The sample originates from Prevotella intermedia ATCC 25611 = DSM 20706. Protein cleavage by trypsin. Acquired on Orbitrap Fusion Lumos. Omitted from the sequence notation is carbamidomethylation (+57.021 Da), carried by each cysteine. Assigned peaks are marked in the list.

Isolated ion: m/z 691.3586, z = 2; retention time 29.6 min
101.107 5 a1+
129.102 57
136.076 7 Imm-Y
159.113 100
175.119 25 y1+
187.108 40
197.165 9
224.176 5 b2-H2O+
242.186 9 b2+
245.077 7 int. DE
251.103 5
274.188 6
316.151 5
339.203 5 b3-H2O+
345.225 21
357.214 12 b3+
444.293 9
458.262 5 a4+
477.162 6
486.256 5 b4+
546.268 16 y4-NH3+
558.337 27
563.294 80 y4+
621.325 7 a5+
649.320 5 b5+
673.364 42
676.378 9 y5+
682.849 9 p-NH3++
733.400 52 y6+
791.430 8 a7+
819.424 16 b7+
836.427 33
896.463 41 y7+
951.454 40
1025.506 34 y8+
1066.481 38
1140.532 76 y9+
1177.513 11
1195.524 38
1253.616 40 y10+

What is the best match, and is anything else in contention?
KLDEYGIPYQR
Probability: 0.99